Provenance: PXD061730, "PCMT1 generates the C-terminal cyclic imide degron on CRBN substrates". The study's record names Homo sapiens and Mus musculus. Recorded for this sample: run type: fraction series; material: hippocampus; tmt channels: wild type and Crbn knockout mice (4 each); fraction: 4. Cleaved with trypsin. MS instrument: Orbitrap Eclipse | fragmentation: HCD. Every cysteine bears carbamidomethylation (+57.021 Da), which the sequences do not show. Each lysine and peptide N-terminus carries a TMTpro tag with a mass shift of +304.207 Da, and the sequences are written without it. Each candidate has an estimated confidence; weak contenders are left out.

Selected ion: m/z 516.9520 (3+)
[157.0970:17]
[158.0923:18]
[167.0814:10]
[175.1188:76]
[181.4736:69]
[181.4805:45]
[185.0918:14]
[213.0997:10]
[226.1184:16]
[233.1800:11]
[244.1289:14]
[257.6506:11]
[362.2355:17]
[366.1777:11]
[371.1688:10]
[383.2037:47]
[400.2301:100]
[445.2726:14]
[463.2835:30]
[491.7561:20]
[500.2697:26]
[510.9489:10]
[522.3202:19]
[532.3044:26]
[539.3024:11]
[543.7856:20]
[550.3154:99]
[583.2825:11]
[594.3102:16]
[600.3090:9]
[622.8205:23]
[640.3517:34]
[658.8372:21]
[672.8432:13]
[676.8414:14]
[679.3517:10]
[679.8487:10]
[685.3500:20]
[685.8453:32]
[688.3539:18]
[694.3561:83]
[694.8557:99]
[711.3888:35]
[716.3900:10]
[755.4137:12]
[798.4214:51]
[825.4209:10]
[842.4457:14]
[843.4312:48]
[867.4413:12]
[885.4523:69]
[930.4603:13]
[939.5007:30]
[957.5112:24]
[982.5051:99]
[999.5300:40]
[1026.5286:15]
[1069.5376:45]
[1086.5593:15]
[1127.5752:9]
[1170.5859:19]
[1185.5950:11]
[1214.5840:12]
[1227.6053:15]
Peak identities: 175.1188 y1; 400.2301 y3; 999.5300 y9; 500.2697 y9++; 1086.5593 y10; 543.7856 y10++; 594.3102 y11++; 362.2355 b1; 463.2835 b2; 550.3154 b3; 158.0923 y1-NH3; 383.2037 y3-NH3; 539.3024 y4-NH3; 640.3517 y5-NH3; 711.3888 y6-NH3; 798.4214 y7-NH3; 885.4523 y8-NH3; 982.5051 y9-NH3; 491.7561 y9-NH3++; 1069.5376 y10-NH3; 1170.5859 y11-NH3; 445.2726 b2-H2O; 532.3044 b3-H2O; 716.3900 b5-H2O; 679.3517 b11-NH3++; 522.3202 a3; 510.9489 parent-H2O+++; 157.0970 internal SP-CO; 167.0814 internal SP-H2O; 185.0918 internal SP; 226.1184 internal PQ; 600.3090 internal PSSATR; 679.8487 b11-NH3++ 13C
ID: GTSPSSATRPQR (prob. 0.90)
Modifications: only the fixed ones
Chemical formula: C57[13C]7H110N20[15N]2O22
Calculated mass: 1547.8341 Da
Precursor error: +0.1 ppm
Explained intensity: 59%
Cleavages seen: 5 of 11
Species: Mus musculus